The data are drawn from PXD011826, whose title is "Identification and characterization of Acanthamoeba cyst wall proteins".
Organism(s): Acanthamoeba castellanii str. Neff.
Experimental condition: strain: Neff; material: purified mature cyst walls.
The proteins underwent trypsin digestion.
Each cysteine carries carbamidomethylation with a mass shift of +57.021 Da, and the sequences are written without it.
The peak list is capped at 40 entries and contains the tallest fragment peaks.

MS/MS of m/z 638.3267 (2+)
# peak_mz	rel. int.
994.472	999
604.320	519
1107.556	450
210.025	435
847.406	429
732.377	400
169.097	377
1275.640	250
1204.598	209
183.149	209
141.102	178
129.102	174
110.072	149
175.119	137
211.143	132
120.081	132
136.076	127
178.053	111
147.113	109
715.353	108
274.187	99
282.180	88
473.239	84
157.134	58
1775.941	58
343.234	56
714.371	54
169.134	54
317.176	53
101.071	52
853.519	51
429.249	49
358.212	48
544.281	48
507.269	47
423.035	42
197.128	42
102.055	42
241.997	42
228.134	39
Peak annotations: y1 at 175.119, y4 at 507.269, y5 at 604.320, y6 at 732.377, y7 at 847.406, y8 at 994.472, y9 at 1107.556, b2 at 169.097, b3 at 282.180, b4 at 429.249, b5 at 544.281, y6-NH3 at 715.353, a2 at 141.102, precursor at 1275.640, internal-PI-CO at 183.149, internal-PI at 211.143, internal-PIF at 358.212, internal-PIFD at 473.239, immonium Q at 101.071, immonium F at 120.081
First choice: APIFDQPGQFR [99%]
Modified residues: none | Formula: C59H86N16O16 | Calculated monoisotopic mass: 1274.6408 Da | Bond coverage: 7 of 10 | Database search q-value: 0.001 | Species: Acanthamoeba castellanii | Measured neutral mass: 1274.639 Da